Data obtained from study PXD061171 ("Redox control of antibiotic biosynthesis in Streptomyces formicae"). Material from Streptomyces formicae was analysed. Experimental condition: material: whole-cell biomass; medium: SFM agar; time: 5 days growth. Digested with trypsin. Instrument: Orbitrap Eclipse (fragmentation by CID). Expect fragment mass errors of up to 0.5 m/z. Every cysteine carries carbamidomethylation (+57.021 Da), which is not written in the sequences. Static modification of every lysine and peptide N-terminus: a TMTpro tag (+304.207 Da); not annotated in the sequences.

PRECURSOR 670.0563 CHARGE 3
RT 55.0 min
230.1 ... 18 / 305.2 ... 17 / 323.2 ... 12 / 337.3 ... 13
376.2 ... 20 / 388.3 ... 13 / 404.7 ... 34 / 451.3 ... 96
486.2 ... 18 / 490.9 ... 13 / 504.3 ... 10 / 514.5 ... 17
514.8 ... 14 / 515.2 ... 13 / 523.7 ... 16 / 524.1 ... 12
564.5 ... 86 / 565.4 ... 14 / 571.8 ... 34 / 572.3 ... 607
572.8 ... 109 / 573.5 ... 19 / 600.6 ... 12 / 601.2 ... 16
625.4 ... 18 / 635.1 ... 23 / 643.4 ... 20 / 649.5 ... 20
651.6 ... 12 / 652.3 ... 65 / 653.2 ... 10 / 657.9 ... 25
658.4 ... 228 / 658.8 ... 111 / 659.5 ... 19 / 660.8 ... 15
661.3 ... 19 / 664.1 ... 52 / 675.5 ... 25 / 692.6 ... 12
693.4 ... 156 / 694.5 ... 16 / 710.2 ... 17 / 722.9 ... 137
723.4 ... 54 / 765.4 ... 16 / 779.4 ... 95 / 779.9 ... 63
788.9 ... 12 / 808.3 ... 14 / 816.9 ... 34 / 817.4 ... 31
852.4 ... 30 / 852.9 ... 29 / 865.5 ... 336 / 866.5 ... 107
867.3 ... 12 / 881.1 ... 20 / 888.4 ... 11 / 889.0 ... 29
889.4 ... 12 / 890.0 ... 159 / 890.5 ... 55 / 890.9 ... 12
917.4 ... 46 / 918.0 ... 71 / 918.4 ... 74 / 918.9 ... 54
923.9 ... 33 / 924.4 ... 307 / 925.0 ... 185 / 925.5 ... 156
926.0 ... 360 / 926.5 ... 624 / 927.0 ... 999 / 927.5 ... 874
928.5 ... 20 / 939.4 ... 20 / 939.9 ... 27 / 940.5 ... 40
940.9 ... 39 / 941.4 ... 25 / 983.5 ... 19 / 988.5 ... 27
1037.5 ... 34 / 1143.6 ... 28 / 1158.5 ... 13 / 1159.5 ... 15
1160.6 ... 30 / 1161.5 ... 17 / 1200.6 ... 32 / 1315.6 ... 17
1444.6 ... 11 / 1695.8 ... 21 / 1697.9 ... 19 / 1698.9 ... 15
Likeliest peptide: AKYGDGDELK, probability 99%
PTMs: only the fixed ones; Molecular formula: C71[13C]21H149N15[15N]6O27; Mass error: +0.6 ppm; Bond coverage: 6 of 9; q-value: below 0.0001; Protein match: Neutral metalloproteinase (KY5_2644, A0A291Q7R8); Protein's organism: Streptomyces formicae
Ion assignments:
ion	m/z
b1	376.2
y1	451.3
y2	564.5
y2 isotope	565.4
b5++	572.3
b7++	658.4
p-H2O+++	664.1
y3-H2O	675.5
y3	693.4
y3 isotope	694.5
b8++	722.9
b9++	779.4
y9++	816.9
y5	865.5
y5 isotope	866.5
y7	1037.5
b5	1143.6